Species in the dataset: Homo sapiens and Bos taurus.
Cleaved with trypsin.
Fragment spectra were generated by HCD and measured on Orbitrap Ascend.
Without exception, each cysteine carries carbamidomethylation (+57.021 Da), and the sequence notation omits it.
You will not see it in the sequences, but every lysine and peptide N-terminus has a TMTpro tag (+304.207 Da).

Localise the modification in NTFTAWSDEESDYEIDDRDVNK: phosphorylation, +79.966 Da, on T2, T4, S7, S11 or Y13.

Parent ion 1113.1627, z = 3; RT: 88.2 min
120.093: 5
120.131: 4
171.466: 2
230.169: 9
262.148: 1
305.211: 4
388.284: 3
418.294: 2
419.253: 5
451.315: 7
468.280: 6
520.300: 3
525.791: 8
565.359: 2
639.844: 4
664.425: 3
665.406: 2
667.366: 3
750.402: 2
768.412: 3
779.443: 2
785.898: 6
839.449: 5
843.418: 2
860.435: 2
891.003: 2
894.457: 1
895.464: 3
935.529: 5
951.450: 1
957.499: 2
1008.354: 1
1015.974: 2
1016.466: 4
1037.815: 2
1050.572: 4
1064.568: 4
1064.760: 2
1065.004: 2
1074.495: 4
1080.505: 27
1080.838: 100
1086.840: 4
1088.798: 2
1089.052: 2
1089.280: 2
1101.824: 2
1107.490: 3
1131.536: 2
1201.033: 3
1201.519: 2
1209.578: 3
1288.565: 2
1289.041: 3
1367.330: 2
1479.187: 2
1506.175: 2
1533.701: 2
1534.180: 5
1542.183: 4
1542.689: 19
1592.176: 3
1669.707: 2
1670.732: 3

The location is S7: NTFTAWS[+79.9663]DEESDYEIDDRDVNK. Looking at b4 at 768.412 and b5 at 839.449, the match is with S7, not with T4. y13^2 at 951.450 and y14^2 at 1015.974 will fit S7 but will not fit S11. Supporting ion data: b3 at 667.366, b4 at 768.412 and b5 at 839.449. Fit: S7, not T2.

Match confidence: 0.95
Fragment annotation:
305.211  tag ion
419.253  b1
451.315  y1
468.280  y5^2
520.300  b2
525.791  y6^2
565.359  y2
639.844  y8^2
664.425  y3
667.366  b3
750.402  b4-18
768.412  b4
779.443  y4
785.898  y10^2
839.449  b5
843.418  y11^2
951.450  y13^2
1015.974  y14^2
1050.572  y6
1080.505  precursor-98^3
1080.838  precursor-98^3 13C
1107.490  precursor-17^3
1201.033  y17-98^2
1209.578  b8-98
1669.707  b12-98